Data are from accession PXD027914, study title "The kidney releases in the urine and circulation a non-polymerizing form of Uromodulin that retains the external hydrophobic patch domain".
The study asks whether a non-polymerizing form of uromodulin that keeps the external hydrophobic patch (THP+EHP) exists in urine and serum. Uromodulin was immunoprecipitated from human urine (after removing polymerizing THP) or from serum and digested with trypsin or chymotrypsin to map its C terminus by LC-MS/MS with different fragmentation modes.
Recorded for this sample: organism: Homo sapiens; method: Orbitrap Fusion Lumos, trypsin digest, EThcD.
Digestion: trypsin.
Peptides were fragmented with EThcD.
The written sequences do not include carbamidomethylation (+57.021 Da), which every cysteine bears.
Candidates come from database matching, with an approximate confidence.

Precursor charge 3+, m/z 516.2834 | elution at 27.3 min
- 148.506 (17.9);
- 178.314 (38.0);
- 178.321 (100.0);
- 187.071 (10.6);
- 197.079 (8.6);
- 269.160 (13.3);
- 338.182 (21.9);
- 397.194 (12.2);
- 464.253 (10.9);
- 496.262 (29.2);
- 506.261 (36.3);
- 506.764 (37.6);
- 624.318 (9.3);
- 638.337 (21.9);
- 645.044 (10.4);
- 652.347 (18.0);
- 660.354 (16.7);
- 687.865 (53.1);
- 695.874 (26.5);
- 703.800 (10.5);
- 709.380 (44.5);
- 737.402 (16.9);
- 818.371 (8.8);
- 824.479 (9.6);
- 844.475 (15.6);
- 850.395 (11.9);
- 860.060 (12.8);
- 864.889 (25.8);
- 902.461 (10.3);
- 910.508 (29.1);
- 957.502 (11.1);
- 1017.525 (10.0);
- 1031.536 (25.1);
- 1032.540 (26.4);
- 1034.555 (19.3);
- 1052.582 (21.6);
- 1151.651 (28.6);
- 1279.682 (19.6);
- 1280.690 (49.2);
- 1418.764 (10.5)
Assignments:
660.354 → y12^2+
695.874 → y13^2+
464.253 → y13^3+
397.194 → z3
638.337 → z5
1052.582 → z9
652.347 → z12^2+
687.865 → z13^2+
737.402 → z14^2+
496.262 → c6
910.508 → c10
1151.651 → c12
1280.690 → c13
709.380 → c14^2+
269.160 → z2+H
1279.682 → c13-H
Assignment: GVAGGHIITSQIEHK (70%) or GVAGGHILTSQIEHK (30%)
Neutral mass: 1545.828 Da